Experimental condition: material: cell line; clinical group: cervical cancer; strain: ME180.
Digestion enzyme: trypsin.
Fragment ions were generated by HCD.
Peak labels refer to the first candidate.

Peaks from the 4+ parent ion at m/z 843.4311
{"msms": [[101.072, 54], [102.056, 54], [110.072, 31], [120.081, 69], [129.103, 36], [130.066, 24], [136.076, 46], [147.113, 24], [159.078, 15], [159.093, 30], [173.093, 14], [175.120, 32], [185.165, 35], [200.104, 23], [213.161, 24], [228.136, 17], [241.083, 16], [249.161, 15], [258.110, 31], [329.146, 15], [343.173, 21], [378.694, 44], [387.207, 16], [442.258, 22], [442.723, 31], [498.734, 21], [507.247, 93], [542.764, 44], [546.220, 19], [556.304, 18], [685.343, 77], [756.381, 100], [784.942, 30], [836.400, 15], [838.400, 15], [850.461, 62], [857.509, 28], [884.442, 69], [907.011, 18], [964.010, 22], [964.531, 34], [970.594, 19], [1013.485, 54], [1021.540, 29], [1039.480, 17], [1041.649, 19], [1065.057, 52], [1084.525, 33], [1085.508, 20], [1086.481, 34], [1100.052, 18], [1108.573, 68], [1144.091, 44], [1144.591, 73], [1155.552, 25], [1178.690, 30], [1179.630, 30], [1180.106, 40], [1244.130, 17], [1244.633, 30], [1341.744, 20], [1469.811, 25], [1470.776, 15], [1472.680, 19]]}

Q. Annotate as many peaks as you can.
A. 175.120 y(1) +R, 857.509 y(7), 970.594 y(8) +L, 1178.690 y(10) +HA, 1341.744 y(11) +Y, 1469.811 y(12) +Q, 784.942 y(13)²⁺ +V, 850.461 y(14)²⁺ +M, 907.011 y(15)²⁺ +I, 1021.540 y(17)²⁺ +DN, 1065.057 y(18)²⁺ +S, 1108.573 y(19)²⁺ +S, 1144.091 y(20)²⁺ +A, 1244.130 y(22)²⁺ +EA, 442.258 b(3) +RWV, 556.304 b(4) +N, 685.343 b(5) +E, 343.173 b(5)²⁺, 756.381 b(6) +A, 378.694 b(6)²⁺, 884.442 b(7) +Q, 442.723 b(7)²⁺, 1013.485 b(8) +E, 507.247 b(8)²⁺, 1084.525 b(9) +A, 542.764 b(9)²⁺, 1155.552 b(10) +A, 836.400 b(15)²⁺, 1100.052 y(19)-NH3²⁺, 498.734 b(8)-NH3²⁺, 159.078 int. AS, 200.104 int. AQ, 228.136 int. NI, 258.110 int. QE, 329.146 int. EAQ, 101.072 imm Q, 102.056 imm E, 110.072 imm H, 136.076 imm Y, 159.093 imm W, 1144.591 y(20)²⁺ 13C, 1244.633 y(22)²⁺ 13C

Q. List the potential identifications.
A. RWVNEAQEAASSDNIMVQYHALGLLYHVR [0.99]

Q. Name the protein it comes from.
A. Coatomer subunit gamma-1 (COPG1, Q9Y678), residues 176 to 204.

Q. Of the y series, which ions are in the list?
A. y1, y7, y8, y10, y11, y12, y13, y14, y15, y17, y18, y19, y20 and y22.

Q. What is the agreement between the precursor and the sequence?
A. The m/z should be 843.4242 in theory, so the error is +8.2 ppm.